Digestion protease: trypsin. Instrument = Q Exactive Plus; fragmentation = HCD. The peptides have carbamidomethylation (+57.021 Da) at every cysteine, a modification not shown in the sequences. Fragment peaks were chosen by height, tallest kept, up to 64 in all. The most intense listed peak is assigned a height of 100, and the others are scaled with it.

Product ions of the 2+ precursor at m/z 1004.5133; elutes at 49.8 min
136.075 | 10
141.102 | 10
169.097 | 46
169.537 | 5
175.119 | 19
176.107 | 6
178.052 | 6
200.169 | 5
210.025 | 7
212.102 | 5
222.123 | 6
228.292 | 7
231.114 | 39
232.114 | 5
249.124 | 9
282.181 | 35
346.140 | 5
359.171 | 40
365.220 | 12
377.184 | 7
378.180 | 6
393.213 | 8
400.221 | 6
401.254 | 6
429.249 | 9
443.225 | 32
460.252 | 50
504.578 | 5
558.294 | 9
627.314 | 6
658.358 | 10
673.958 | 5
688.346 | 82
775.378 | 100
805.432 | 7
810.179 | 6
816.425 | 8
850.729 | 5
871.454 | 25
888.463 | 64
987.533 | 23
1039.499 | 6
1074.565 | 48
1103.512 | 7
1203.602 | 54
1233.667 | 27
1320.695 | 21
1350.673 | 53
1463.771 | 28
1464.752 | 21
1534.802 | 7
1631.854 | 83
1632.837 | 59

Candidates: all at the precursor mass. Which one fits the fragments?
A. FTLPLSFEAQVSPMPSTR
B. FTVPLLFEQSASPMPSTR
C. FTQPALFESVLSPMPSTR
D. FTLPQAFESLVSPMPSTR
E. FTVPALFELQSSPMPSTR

C fits best.

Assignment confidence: 99%
Fragment annotation:
141.10 → int(PA-CO)
169.10 → int(PA)
175.12 → y1
231.11 → b2-H2O
249.12 → b2
282.18 → int(PAL)
359.17 → b3-H2O
377.18 → b3
429.25 → int(PALF)
443.23 → y4-NH3
460.25 → y4
558.29 → int(PALFE)
658.36 → b6
688.35 → y6
775.38 → y7
805.43 → b7
816.43 → y15++
871.45 → y16-H2O++
888.46 → y8
987.53 → y9
1074.57 → y10
1203.60 → y11
1233.67 → b11
1320.70 → b12
1350.67 → y12
1463.77 → y13
1534.80 → y14
1631.85 → y15